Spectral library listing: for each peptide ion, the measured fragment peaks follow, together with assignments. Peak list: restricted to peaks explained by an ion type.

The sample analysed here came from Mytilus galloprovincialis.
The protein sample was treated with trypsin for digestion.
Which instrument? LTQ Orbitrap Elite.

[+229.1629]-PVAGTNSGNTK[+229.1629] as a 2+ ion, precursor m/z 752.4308
1) 230.170 (1000) <intact tag>
2) 327.223 (40) <b(1)>
3) 376.275 (171) <y(1)>
4) 398.296 (226) <a(2)>
5) 426.291 (270) <b(2)>
6) 469.332 (50) <a(3)>
7) 477.322 (94) <y(2)>
8) 497.328 (147) <b(3)>
9) 554.349 (100) <b(4)>
10) 591.367 (70) <y(3)>
11) 627.401 (49) <a(5)>
12) 648.391 (85) <y(4)>
13) 655.397 (53) <b(5)>
14) 717.404 (21) <y(5)-H2O>
15) 735.420 (106) <y(5)>
16) 741.442 (28) <a(6)>
17) 769.438 (77) <b(6)>
18) 828.475 (28) <a(7)>
19) 832.432 (29) <y(6)-NH3>
20) 849.464 (66) <y(6)>
21) 856.470 (34) <b(7)>
22) 913.490 (40) <b(8)>
23) 950.501 (55) <y(7)>
24) 990.501 (27) <y(8)-NH3>
25) 1007.528 (174) <y(8)>
26) 1027.528 (77) <b(9)>
27) 1078.567 (161) <y(9)>
28) 1128.570 (20) <b(10)>
29) 1177.623 (28) <y(10)>
Confidence in the match: confident, 99%

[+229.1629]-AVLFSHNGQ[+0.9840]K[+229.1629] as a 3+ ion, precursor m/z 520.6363
1) 110.071 (1000) <imm. H>
2) 120.081 (251) <imm. F>
3) 197.103 (54) <internal-SH-CO>
4) 207.087 (38) <internal-SH-H2O>
5) 224.115 (16) <internal-HN-CO>
6) 225.098 (48) <internal-SH>
7) 230.170 (440) <intact tag>
8) 252.109 (46) <internal-HN>
9) 273.212 (60) <a(1)>
10) 301.207 (287) <b(1)>
11) 372.280 (122) <a(2)>
12) 376.275 (206) <y(1)>
13) 400.276 (548) <b(2)>
14) 485.365 (65) <a(3)>
15) 487.307 (21) <y(2)-H2O>
16) 505.318 (51) <y(2)>
17) 513.359 (653) <b(3)>
18) 562.340 (285) <y(3)>
19) 632.434 (104) <a(4)>
20) 659.356 (83) <y(4)-NH3>
21) 660.428 (419) <b(4)>
22) 676.382 (313) <y(4)>
23) 719.464 (117) <a(5)>
24) 729.449 (113) <b(5)-H2O>
25) 747.461 (255) <b(5)>
26) 796.414 (39) <y(5)-NH3>
27) 813.439 (30) <y(5)>
28) 900.468 (17) <y(6)>
Confidence in the match: confident, 99%

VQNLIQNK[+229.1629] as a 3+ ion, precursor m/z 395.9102
1) 101.071 (175) <imm. Q>
2) 200.140 (177) <a(2)>
3) 211.108 (160) <b(2)-NH3>
4) 228.134 (1000) <b(2)>
5) 230.170 (619) <intact tag>
6) 341.218 (52) <internal-NLI>
7) 342.177 (729) <b(3)>
8) 356.193 (113) <internal-QNL>
9) 376.276 (443) <y(1)>
10) 427.265 (69) <a(4)>
11) 455.261 (156) <b(4)>
12) 469.274 (41) <internal-QNLI>
13) 473.292 (175) <y(2)-NH3>
14) 490.319 (803) <y(2)>
15) 568.345 (42) <b(5)>
16) 601.351 (393) <y(3)-NH3>
17) 618.378 (189) <y(3)>
Confidence in the match: confident, 99%

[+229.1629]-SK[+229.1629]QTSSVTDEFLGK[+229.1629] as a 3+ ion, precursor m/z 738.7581
1) 120.081 (173) <imm. F>
2) 230.170 (1000) <intact tag>
3) 317.202 (64) <b(1)>
4) 346.125 (88) <internal-TDE>
5) 376.276 (229) <y(1)>
6) 401.763 (56) <b(3)²⁺>
7) 433.297 (760) <y(2)>
8) 486.797 (44) <b(5)-H2O²⁺>
9) 530.315 (84) <b(6)-H2O²⁺>
10) 546.381 (465) <y(3)>
11) 639.377 (63) <b(8)²⁺>
12) 674.456 (40) <b(2)>
13) 693.449 (250) <y(4)>
14) 802.518 (78) <b(3)>
15) 804.479 (80) <y(5)-H2O>
16) 822.492 (251) <y(5)>
17) 937.516 (151) <y(6)>
18) 1020.556 (81) <y(7)-H2O>
19) 1038.565 (217) <y(7)>
20) 1049.636 (462) <a(6)>
21) 1077.630 (641) <b(6)>
22) 1259.730 (59) <b(8)-H2O>
23) 1374.760 (123) <b(9)-H2O>
24) 1392.762 (860) <b(9)>
25) 1493.814 (120) <a(10)>
26) 1521.812 (217) <b(10)>
Confidence in the match: confident, 99%

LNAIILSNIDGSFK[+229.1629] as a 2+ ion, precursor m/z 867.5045
1) 120.081 (76) <imm. F>
2) 200.140 (107) <a(2)>
3) 211.108 (106) <b(2)-NH3>
4) 228.134 (929) <b(2)>
5) 230.170 (437) <intact tag>
6) 299.171 (1000) <b(3)>
7) 315.165 (64) <internal-LSN>
8) 376.276 (181) <y(1)>
9) 384.262 (208) <a(4)>
10) 412.255 (214) <b(4)>
11) 523.345 (134) <y(2)>
12) 610.376 (76) <y(3)>
13) 667.396 (208) <y(4)>
14) 782.419 (179) <y(5)>
Confidence in the match: confident, 99%